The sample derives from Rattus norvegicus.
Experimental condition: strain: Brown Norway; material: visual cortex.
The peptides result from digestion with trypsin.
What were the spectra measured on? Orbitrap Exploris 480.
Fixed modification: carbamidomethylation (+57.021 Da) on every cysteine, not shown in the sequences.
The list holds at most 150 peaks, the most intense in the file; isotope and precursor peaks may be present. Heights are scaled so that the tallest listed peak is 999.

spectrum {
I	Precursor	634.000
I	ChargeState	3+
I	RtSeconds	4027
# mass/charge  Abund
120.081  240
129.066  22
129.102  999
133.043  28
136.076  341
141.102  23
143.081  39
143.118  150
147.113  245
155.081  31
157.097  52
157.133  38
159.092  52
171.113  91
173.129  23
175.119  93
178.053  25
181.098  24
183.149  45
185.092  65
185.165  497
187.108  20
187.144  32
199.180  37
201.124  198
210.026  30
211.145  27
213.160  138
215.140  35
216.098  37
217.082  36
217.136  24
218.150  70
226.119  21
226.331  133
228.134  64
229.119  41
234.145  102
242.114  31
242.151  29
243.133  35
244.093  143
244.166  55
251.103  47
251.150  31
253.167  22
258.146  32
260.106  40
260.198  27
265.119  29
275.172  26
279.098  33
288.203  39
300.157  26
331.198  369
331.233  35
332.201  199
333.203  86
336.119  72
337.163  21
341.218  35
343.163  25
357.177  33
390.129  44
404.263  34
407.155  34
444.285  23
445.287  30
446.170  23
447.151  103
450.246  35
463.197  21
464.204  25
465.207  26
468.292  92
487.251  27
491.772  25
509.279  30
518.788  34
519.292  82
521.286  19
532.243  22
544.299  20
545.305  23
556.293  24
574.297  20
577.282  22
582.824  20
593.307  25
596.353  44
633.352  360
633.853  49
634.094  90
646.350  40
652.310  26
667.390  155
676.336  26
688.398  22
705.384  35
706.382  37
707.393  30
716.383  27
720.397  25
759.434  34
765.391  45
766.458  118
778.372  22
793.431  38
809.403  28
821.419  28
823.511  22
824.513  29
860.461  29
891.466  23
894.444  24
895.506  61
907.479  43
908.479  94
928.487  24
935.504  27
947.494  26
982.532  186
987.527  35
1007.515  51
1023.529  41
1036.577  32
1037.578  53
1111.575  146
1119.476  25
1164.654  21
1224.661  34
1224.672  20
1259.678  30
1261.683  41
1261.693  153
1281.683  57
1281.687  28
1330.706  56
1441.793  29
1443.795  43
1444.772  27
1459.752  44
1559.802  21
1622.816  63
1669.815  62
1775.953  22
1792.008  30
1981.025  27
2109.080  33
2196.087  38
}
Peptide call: LVQDYGLESEVAQHLAK, confident
Mods: none | From protein: Glycerol-3-phosphate dehydrogenase, mitochondrial (Gpd2, P35571) | Position in protein: 483-499 | Species: Rattus norvegicus | Stretches of unproven order: L1-V2, D4-Y5
Assigned peaks: y1-H2O (129.10), a2 (185.17), Imm-Y (136.08), y1 (147.11), y2-NH3 (201.12), y9 (982.53), y6 (667.39), y10 (1111.58), b2 (213.16), y7 (766.46), y4 (468.29), int. DYG (336.12), y2 (218.15), y15-H2O (1669.82), y8 (895.51), y12 (1281.68), y5 (596.35), int. AQHL (450.25), y3 (331.23), b3 (341.22), int. QDY (407.16), y11 (1224.66), int. GLE (300.16), b6 (676.34), y9^2 (491.77), int. VQD (343.16), y10^2 (556.29), int. AQH (337.16)